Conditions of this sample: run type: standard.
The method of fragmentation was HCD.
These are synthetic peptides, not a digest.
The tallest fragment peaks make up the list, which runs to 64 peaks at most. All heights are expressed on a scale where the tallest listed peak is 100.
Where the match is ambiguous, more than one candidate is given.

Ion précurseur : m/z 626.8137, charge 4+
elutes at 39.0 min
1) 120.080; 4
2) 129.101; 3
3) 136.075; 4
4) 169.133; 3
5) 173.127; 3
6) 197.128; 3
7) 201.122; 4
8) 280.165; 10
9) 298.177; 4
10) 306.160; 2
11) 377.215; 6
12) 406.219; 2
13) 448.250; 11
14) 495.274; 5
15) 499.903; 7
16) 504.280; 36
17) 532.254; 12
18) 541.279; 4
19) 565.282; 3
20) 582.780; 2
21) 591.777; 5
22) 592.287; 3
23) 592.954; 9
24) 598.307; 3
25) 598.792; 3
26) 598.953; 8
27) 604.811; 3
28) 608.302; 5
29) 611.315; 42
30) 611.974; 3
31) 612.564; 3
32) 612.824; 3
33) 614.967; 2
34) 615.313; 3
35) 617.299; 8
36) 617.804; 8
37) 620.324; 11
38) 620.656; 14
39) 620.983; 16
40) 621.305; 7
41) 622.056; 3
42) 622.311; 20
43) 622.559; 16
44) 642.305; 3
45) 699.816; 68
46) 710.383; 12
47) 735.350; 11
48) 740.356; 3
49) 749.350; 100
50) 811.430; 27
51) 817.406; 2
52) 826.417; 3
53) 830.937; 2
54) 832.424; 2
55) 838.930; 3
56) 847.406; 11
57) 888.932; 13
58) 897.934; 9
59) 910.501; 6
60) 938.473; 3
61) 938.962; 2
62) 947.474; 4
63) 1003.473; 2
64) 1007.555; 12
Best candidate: RC[Carbamidomethyl]PGSHC[Carbamidomethyl]LTITDVPVTVYATTR - good
Calculated mass: 2503.2312 Da | Precursor error: -2.2 ppm | Measured neutral mass: 2503.226 Da | Stretches of unproven order: R1-I10, T20-R22
Peak labels:
136.075  imm. Y
169.133  int VP-CO
173.127  int VT-CO
197.128  int VP
201.122  int VT
280.165  int PVT-H2O
298.177  int PVT
306.160  y5++
377.215  y3
406.219  y7++
448.250  y4
495.274  y9-H2O++
499.903  b13+++
504.280  y9++
532.254  b14+++
565.282  b15+++
582.780  b10-H2O++
591.777  b10++
598.953  b16+++
611.315  y5
622.311  precursor-H2O++++
622.559  precursor-NH3++++
642.305  b11++
699.816  b12++
710.383  y6
749.350  b13++
811.430  y7
847.406  b15++
888.932  b16-H2O++
897.934  b16++
910.501  y8
938.473  b17-H2O++
938.962  b17-NH3++
947.474  b17++
1007.555  y9